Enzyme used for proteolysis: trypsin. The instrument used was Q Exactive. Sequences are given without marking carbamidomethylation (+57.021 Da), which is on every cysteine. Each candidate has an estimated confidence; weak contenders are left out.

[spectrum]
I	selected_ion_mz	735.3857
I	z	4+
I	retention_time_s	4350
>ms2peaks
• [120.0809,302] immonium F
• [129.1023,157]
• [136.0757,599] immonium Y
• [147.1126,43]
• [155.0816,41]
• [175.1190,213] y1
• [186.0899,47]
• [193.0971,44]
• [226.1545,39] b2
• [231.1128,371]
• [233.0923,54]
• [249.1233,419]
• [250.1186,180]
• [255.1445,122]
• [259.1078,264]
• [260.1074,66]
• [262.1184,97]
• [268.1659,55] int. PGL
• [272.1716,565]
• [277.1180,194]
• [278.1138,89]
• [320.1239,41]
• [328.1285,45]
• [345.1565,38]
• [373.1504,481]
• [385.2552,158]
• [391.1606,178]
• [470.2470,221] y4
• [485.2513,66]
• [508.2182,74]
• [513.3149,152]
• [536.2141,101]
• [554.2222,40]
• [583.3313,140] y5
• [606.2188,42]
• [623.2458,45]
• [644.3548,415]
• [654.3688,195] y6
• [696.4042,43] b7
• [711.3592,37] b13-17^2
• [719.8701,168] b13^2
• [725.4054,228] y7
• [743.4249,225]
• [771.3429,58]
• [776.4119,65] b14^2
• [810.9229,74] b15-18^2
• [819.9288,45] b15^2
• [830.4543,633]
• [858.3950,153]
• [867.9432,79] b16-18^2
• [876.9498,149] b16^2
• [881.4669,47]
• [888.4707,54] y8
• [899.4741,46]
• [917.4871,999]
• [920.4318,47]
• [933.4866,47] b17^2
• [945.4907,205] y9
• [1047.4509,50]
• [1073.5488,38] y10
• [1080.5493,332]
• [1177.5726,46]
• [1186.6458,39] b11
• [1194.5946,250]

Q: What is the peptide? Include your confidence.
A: KPGLVSNIFTEHDISNLQGYAAIGHTR, 99%
Likely co-fragmented peptide: EFNYSSVMQIPR, 2+, precursor 735.86. Ions: 272.1716 [y2] | 277.1180 [b2] | 385.2552 [y3] | 391.1606 [b3] | 513.3149 [y4] | 554.2222 [b4] | 644.3548 [y5] | 743.4249 [y6] | 830.4543 [y7] | 917.4871 [y8] | 1080.5493 [y9] | 1194.5946 [y10]